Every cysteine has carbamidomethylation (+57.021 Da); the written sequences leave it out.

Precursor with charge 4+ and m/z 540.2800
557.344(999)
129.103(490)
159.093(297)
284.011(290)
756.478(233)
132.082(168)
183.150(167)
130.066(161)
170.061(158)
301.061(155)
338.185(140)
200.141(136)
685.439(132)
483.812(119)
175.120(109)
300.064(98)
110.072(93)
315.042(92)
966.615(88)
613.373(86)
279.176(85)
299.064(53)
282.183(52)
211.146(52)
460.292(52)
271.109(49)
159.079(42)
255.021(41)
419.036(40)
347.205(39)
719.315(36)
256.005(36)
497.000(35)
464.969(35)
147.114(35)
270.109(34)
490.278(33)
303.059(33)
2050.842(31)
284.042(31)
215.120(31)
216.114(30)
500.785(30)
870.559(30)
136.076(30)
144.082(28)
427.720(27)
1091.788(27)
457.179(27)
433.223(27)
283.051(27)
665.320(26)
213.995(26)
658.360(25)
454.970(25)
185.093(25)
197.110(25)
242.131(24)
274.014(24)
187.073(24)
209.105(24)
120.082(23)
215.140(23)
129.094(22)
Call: WTGETN(deam)DKSTAPIAKPLATR
P(correct): 0.70
Runners-up: WTGETNDKSTAPIAKPLATR isolated at M+1 0.20
Either deamidation, or the instrument picked a heavier isotope.
Protein's organism: Homo sapiens
Observed mass: 2157.091 Da
What each peak is, taking the likeliest candidate: 175.120 y1, 347.205 y3, 460.292 y4, 557.344 y5, 279.176 y5++, 685.439 y6, 756.478 y7, 966.615 y9, 483.812 y9++, 613.373 y12++, 282.183 int. API, 159.093 imm(W)

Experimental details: Sample from Homo sapiens. For digestion, trypsin was used. Which fragmentation method? HCD.